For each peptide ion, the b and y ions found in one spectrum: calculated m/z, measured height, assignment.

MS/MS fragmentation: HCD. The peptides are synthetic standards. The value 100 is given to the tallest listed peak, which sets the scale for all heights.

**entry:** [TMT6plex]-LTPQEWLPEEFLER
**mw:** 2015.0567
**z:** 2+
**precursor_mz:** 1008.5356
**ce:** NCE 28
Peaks
(175.12,20) (y1+),(343.25,51) (b1+),
(444.30,100) (b2+),(564.31,18) (y4+),
(669.41,6) (b4+),(693.36,12) (y5+),
(798.46,20) (b5+),(837.41,6) (y13++),
(919.45,35) (y7+),(984.54,18) (b6+),
(1032.54,14) (y8+),(1097.62,42) (b7+),
(1218.62,13) (y9+),(1323.71,8) (b9+),
(1347.66,8) (y10+),(1572.77,42) (y12+),
(1673.82,13) (y13+)
END

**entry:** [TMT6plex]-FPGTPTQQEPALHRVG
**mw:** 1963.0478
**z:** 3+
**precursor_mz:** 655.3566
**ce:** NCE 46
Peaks
(175.11,1) (y2+),(234.64,3) (y4++),
(331.21,15) (y3+),(375.22,4) (y7++),
(377.24,100) (b1+),(468.27,21) (y4+),
(474.29,5) (b2+),(531.31,42) (b3+),
(581.35,13) (y5+),(632.36,63) (b4+),
(652.39,16) (y6+),(749.44,56) (y7+),
(830.46,7) (b6+),(878.48,7) (y8+),
(958.52,2) (b7+),(1006.54,3) (y9+),
(1134.60,2) (y10+)
END

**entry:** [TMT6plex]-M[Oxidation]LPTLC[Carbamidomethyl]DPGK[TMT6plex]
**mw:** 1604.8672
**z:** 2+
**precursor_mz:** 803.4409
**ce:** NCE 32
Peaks
(376.28,10) (y1+),(377.21,16) (b1+),
(433.30,2) (y2+),(490.29,12) (b2+),
(530.35,100) (y3+),(558.80,3) (y8++),
(615.34,2) (y9++),(645.38,5) (y4+),
(688.39,1) (b4+),(801.47,2) (b5+),
(805.41,6) (y5+),(918.49,4) (y6+),
(961.50,1) (b6+),(1019.54,3) (y7+),
(1076.53,13) (b7+),(1116.59,23) (y8+),
(1229.68,5) (y9+)
END

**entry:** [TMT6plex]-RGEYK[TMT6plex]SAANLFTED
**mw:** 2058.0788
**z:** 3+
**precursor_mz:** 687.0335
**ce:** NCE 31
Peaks
(134.04,17) (y1+),(263.09,24) (y2+),
(364.14,42) (y3+),(511.20,10) (y4+),
(572.34,6) (b3+),(590.35,18) (b6++),
(625.87,6) (b7++),(661.39,19) (b8++),
(718.41,100) (b9++),(774.95,86) (b10++),
(848.48,67) (b11++),(899.01,20) (b12++)
END

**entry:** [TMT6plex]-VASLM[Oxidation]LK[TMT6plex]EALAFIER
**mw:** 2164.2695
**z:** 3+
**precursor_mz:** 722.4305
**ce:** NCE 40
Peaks
(175.12,100) (y1+),(304.16,10) (y2+),
(329.24,57) (b1+),(374.72,1) (y6++),
(400.28,35) (b2+),(417.25,7) (y3+),
(487.31,40) (b3+),(564.31,10) (y4+),
(600.39,33) (b4+),(609.39,4) (b7++),
(635.35,17) (y5+),(653.39,14) (y9++),
(673.91,8) (b8++),(709.43,15) (b9++),
(709.93,24) (y10++),(747.43,7) (b5+),
(748.44,16) (y6+),(765.97,12) (b10++),
(783.45,1) (y11++),(801.49,16) (b11++),
(819.47,34) (y7+),(860.51,2) (b6+),
(875.02,4) (b12++),(919.03,3) (y14++),
(948.51,27) (y8+),(996.09,2) (b14++),
(1305.77,8) (y9+),(1346.81,4) (b8+),
(1418.86,5) (y10+)
END

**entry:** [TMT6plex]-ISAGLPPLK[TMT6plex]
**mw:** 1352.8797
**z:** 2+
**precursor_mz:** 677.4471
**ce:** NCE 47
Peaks
(343.25,41) (b1+),(376.28,53) (y1+),
(430.29,42) (b2+),(489.36,14) (y2+),
(501.32,33) (b3+),(558.34,100) (b4+),
(586.41,54) (y3+),(671.43,23) (b5+),
(683.47,66) (y4+),(768.48,2) (b6+),
(796.55,1) (y5+),(853.57,1) (y6+)
END

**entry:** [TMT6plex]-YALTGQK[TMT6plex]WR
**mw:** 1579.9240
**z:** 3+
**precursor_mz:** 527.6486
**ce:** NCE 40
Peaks
(175.12,100) (y1+),(359.73,2) (y3++),
(361.20,10) (y2+),(393.23,37) (b1+),
(423.76,2) (y4++),(452.27,8) (y5++),
(464.27,72) (b2+),(502.80,5) (y6++),
(559.34,13) (y7++),(577.35,47) (b3+),
(594.86,27) (y8++),(610.87,28) (b7++),
(678.40,17) (b4+),(703.91,14) (b8++),
(718.46,4) (y3+),(735.42,12) (b5+),
(846.51,2) (y4+),(863.48,15) (b6+),
(903.54,14) (y5+),(1004.58,19) (y6+),
(1117.67,7) (y7+),(1188.71,13) (y8+)
END

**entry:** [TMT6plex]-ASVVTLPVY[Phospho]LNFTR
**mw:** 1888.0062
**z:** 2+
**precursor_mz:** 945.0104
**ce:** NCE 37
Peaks
(175.12,45) (y1+),(276.17,17) (y2+),
(301.21,61) (b1+),(388.24,94) (b2+),
(423.24,18) (y3+),(487.31,100) (b3+),
(537.28,11) (y4+),(545.26,3) (y8++),
(586.38,77) (b4+),(650.36,8) (y5+),
(687.42,87) (b5+),(800.51,62) (b6+),
(893.39,7) (y6+),(897.56,2) (b7+),
(996.63,7) (b8+),(1089.51,72) (y8+),
(1202.60,15) (y9+),(1239.66,2) (b9+),
(1303.64,25) (y10+),(1352.74,2) (b10+),
(1402.71,15) (y11+),(1501.78,5) (y12+),
(1588.81,10) (y13+),(1714.90,5) (b13+)
END

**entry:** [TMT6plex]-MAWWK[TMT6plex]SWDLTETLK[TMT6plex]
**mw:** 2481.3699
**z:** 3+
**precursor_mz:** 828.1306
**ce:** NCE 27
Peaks
(361.21,10) (b1+),(376.28,19) (y1+),
(432.25,7) (b2+),(489.36,4) (y2+),
(581.34,15) (b5++),(590.41,14) (y3+),
(618.33,5) (b3+),(624.85,7) (b6++),
(717.89,20) (b7++),(719.45,9) (y4+),
(775.40,100) (b8++),(820.50,14) (y5+),
(831.95,25) (b9++),(839.99,5) (y10++),
(882.47,18) (b10++),(933.03,11) (y11++),
(933.58,37) (y6+),(946.99,17) (b11++),
(997.52,14) (b12++),(1026.07,8) (y12++),
(1048.61,5) (y7+),(1054.06,7) (b13++),
(1061.59,10) (y13++)
END